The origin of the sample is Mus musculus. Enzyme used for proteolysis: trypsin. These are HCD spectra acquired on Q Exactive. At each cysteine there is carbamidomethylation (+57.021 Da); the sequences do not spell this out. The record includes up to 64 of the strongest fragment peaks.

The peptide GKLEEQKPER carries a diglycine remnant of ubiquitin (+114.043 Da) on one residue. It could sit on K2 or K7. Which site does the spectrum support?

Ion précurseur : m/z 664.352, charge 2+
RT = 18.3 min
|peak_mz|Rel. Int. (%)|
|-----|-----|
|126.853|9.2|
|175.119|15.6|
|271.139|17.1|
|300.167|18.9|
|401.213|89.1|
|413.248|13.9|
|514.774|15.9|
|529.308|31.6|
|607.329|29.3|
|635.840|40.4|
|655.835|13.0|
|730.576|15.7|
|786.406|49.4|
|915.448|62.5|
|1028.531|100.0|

The modified site is K2, giving GK(gg)LEEQKPER. For y6 at 786.406, y7 at 915.448 and y8 at 1028.531, K2 gives a match and placement on K7 gives none.

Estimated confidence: almost certain, 99%
Peaks accounted for:
y8: 1028.53
y3: 401.21
y7: 915.45
y6: 786.41
y9^2: 635.84
y4: 529.31
b2: 300.17
y8^2: 514.77
y1: 175.12
b3: 413.25
p-NH3^2: 655.84